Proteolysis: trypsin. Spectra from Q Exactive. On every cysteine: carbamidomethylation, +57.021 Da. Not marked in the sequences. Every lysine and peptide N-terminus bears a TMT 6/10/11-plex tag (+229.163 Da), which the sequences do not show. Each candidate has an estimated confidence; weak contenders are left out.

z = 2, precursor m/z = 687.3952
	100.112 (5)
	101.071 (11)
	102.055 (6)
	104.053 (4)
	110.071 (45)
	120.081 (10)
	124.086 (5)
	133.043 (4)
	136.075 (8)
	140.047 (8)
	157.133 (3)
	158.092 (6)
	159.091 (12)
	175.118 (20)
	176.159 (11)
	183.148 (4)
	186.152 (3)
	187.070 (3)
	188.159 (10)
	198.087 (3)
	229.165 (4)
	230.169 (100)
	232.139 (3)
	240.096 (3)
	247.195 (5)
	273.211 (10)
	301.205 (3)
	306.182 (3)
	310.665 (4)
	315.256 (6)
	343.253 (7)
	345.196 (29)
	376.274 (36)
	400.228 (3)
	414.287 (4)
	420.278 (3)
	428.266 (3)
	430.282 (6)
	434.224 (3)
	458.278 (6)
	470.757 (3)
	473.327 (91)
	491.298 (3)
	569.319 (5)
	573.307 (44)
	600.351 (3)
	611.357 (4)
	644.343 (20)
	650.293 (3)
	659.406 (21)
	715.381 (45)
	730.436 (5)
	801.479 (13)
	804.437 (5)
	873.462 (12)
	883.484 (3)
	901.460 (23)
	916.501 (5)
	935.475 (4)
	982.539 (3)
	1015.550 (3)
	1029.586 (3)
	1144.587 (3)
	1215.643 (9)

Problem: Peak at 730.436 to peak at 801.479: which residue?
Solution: The gap amounts to 71.043; the matching residue is alanine (A) at residue mass 71.037.

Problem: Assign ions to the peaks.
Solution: 376.274 y1 +K, 473.327 y2 +P, 659.406 y3 +W, 730.436 y4 +A, 801.479 y5 +A, 916.501 y6 +D, 1029.586 y7 +I, 345.196 b1 +D, 458.278 b2 +I, 573.307 b3 +D, 644.343 b4 +A, 715.381 b5 +A, 901.460 b6 +W, 430.282 a2, 873.462 a6, 187.070 int. DA, 159.091 W immonium, 230.169 whole tag

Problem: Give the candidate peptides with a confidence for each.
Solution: DIDAAWPK, near certain

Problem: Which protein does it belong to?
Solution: Uncharacterized protein (NEMVEDRAFT_v1g243071, A7S5U8), residues 216 to 223; the same sequence is also encoded elsewhere (other genes: 1).

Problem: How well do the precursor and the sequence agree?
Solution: The expected m/z is 687.3951, making the error +0.1 ppm.

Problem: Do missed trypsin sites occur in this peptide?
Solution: None.

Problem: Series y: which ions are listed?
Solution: y1, y2, y3, y4, y5, y6 and y7.